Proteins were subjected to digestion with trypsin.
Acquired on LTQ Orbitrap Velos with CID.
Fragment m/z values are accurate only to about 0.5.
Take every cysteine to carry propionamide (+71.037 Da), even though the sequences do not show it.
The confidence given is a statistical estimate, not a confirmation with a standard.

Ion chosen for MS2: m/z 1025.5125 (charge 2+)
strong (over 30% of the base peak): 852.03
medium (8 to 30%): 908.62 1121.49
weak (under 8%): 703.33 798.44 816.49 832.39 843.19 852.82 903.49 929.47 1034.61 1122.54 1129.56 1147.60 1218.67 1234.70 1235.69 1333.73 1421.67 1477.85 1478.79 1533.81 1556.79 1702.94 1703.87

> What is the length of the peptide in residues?
A total of 19 residues.

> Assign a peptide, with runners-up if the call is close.
YAIPQGSVISMAEGEEIQK
Probability: 99%
Next best: none

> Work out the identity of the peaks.
y6: 703.33
b8-H2O: 798.44
b8: 816.49
y7: 832.39
y16-H2O^2+: 843.19
y16^2+: 852.03
y8: 903.49
y17^2+: 908.62
b9: 929.47
y10: 1121.49
y10 iso1: 1122.54
b11: 1147.60
b12: 1218.67
y11: 1234.70
y11 iso1: 1235.69
y12: 1333.73
y14: 1477.85
y14 iso1: 1478.79
b15: 1533.81
y16: 1702.94
y16 iso1: 1703.87

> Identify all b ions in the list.
b8, b9, b11, b12 and b15.

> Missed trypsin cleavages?
None were missed.